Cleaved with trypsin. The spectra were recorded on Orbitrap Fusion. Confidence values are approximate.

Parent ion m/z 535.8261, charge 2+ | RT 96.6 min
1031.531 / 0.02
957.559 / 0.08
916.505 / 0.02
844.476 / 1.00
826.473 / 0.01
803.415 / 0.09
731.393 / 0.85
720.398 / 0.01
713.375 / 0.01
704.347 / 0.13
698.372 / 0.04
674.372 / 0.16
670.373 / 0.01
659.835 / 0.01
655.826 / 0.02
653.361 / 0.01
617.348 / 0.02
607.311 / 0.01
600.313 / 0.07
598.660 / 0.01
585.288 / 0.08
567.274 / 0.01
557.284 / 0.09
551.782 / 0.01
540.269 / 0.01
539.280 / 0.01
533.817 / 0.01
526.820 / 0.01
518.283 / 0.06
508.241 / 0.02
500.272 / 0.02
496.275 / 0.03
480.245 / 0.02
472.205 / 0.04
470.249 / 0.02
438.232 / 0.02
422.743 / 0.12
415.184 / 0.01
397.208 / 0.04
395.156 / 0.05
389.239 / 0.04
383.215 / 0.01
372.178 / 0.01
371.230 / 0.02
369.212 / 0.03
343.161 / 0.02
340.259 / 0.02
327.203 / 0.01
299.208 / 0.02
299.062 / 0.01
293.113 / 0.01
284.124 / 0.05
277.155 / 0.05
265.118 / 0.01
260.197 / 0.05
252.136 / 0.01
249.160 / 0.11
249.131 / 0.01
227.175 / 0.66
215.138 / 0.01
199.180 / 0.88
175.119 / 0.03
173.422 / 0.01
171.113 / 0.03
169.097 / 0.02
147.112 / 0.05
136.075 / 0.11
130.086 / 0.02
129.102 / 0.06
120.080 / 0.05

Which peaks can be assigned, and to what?
y1 +K 147.11
y2 +L 260.20
y3 +E 389.24
y4 +E 518.28
y5 +V 617.35
y6 +G 674.37
y7 +G 731.39
y8 +I 844.48
y8^2+ 422.74
y9 +L 957.56
b2 +LL 227.18
b3 +I 340.26
y1-18 129.10
y1-17 130.09
y3-18 371.23
y4-18 500.27
y7-18 713.38
y8-18 826.47
a2 199.18
precursor-18^2+ 526.82
int. IG 171.11
int. IGGV 327.20
int. GGVE 343.16
int. EEL 372.18
int. GVEE 415.18

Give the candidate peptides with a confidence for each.
LLIGGVEELK
Confidence: 0.99
Other possibilities: -
Further peaks fit a co-eluting peptide: IYEPADIVFSSAHR, charge 3, m/z 535.61; its peaks: y1 175.12, b2 277.16, y3 383.22, y4 470.25, y6 704.35, y7 803.42, y8 916.51, y9 1031.53